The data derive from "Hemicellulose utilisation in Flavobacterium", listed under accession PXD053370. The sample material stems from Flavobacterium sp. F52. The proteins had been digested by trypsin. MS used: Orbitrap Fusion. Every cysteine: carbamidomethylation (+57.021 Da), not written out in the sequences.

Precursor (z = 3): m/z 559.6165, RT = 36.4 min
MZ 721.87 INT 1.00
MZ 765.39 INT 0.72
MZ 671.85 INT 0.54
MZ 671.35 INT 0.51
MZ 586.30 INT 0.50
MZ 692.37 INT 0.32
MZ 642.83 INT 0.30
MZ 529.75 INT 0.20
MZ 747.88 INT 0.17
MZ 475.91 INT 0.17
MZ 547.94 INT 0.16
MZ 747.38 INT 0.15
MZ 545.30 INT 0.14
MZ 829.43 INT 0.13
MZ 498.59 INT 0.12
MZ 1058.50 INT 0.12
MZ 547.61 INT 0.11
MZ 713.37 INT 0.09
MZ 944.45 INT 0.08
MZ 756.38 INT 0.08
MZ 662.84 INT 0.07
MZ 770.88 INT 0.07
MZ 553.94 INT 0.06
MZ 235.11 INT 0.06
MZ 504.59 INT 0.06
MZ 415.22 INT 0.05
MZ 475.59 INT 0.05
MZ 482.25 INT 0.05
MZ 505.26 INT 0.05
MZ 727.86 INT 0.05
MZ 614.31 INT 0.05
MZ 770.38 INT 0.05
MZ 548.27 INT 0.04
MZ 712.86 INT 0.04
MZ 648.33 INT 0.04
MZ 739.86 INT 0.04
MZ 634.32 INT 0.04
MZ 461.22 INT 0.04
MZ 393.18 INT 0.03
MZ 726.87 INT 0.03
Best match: FSTGLLNDHFELAGR
Estimated probability: 70%
Also possible: FSTGLLNDHFEIAGR (prob. 25%)
Observed mass: 1675.828 Da
Peak assignments (top candidate): b2 (235.11) | b4 (393.18) | y7++ (415.22) | y9++ (529.75) | y5 (545.30) | prec-NH3+++ (553.94) | y10++ (586.30) | y11-NH3++ (634.32) | y11++ (642.83) | y12-NH3++ (662.84) | y12++ (671.35) | y12++ isotope (671.85) | y6 (692.37) | y13-H2O++ (712.86) | y13++ (721.87) | y14-H2O++ (756.38) | y14++ (765.39) | y7 (829.43) | y8 (944.45) | y9 (1058.50)